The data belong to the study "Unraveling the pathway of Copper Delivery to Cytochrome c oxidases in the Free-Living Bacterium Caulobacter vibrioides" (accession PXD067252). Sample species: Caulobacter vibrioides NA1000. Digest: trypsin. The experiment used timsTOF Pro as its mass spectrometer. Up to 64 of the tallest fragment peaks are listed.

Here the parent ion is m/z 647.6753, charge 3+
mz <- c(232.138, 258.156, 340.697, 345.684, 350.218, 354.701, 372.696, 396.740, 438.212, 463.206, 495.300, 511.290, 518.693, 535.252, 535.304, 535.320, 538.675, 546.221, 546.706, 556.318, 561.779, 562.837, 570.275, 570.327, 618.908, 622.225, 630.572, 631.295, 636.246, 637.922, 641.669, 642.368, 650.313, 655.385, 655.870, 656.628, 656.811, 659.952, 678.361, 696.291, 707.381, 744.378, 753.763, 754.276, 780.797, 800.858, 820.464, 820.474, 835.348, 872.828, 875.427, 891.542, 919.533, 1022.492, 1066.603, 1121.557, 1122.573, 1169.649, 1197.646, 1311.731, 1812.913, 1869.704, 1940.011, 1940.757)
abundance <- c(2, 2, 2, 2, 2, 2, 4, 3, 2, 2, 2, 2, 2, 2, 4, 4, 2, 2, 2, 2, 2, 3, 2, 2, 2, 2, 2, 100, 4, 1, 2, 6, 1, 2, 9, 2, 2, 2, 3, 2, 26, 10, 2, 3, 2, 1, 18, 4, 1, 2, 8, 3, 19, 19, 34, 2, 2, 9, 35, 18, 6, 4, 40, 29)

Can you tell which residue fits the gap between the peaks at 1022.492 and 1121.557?
Gap: 99.065 | Match: valine (V) | Residue mass: 99.068

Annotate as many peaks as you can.
631.295 [y6], 1197.646 [b10], 1066.603 [b9], 707.381 [b6], 1022.492 [y9], 919.533 [b8], 820.464 [b7], 744.378 [y7], 655.870 [b11^2], 1169.649 [a10], 875.427 [y8], 1812.913 [y16], 372.696 [y7^2], 891.542 [a8], 350.218 [internal-HLV], 570.327 [b5], 345.684 [b6-17^2], 1121.557 [y10], 438.212 [y8^2], 641.669 [parent-18^3], 463.206 [y4]

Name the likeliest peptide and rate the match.
1) KLEQAHLVFMLPAC[Carbamidomethyl]GAR | very high

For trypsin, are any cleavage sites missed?
Cleavage did not occur after K1; the total is 1.

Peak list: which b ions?
b5, b6, b7, b8, b9, b10 and b11.

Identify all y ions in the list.
y4, y6, y7, y8, y9, y10 and y16.

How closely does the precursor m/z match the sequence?
The calculated m/z comes out at 647.6781, for an error of -4.3 ppm.